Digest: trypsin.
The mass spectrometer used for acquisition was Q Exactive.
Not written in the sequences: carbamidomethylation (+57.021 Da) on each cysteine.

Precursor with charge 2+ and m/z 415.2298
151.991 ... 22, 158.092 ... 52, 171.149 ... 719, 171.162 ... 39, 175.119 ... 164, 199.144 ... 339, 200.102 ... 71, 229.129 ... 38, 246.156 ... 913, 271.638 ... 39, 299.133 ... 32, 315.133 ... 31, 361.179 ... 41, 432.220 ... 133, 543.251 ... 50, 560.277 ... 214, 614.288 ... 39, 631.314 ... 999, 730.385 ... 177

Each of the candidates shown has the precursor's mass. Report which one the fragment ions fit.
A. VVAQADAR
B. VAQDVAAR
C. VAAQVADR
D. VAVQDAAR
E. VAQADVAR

A, sequence VVAQADAR. Matched b and y ions by option: 8 for A, 3 for B, 3 for C, 5 for D and 3 for E.

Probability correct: 0.99
Identified fragments: {"175.119": "y1", "246.156": "y2", "361.179": "y3", "432.220": "y4", "560.277": "y5", "631.314": "y6", "730.385": "y7", "199.144": "b2", "158.092": "y1-NH3", "229.129": "y2-NH3", "543.251": "y5-NH3", "271.638": "y5-H2O++", "614.288": "y6-NH3", "171.149": "a2", "200.102": "AQ internal"}